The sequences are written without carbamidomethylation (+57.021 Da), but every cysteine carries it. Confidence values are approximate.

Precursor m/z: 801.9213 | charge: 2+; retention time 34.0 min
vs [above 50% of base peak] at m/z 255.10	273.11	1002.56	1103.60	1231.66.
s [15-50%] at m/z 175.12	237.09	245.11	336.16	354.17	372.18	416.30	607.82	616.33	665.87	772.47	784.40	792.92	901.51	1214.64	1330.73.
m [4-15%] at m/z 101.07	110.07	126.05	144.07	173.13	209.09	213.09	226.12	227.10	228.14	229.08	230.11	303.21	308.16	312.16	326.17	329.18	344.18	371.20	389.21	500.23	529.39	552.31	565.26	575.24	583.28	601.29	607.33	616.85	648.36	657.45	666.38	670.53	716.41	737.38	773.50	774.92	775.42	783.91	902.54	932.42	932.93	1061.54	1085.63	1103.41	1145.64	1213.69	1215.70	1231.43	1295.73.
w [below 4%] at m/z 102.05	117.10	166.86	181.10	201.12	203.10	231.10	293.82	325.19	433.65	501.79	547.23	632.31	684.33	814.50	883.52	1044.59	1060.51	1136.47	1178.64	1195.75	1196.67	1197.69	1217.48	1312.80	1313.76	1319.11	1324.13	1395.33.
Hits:
1. [Acetyl]-ETVQTTEDQILKR - very strong, 99%
Modifications: acetylation on the N-terminus | Chemical formula: C67H115N19O26 | Calculated monoisotopic mass: 1601.8261 Da | Precursor mass error: +1.2 ppm | Protein match: Vinculin (VCL, P18206) | Organism: Homo sapiens | Observed mass: 1601.828 Da | Order taken from the database: E1-T2
Ion assignments:
1103.60 → y9
1231.66 → y10
1002.56 → y8
273.11 → b2
255.10 → b2-H2O
792.92 → prec-H2O++
354.17 → b3-H2O
1214.64 → y10-NH3
616.33 → y10++
901.51 → y7
245.11 → a2
175.12 → y1
607.82 → y10-NH3++
1330.73 → y11
665.87 → y11++
372.18 → b3
772.47 → y6
416.30 → y3
657.45 → y5
101.07 → Imm-Q
303.21 → y2
228.14 → int. VQ
144.07 → a1
607.33 → y10-H2O++
500.23 → b4
552.31 → y9++
601.29 → b5
344.18 → a3
329.18 → int. TVQ
213.09 → int. TE-H2O
583.28 → b5-H2O
529.39 → y4
230.11 → int. QT
173.13 → int. TV-CO
501.79 → y8++
231.10 → int. TE
684.33 → b6-H2O
203.10 → int. TT
102.05 → Imm-E
201.12 → int. TV

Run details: The sample analysed here came from Homo sapiens. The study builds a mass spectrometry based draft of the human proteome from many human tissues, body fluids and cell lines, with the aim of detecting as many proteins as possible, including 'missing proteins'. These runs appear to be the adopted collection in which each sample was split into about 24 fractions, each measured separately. Proteolysis: trypsin. Spectra were acquired by HCD fragmentation.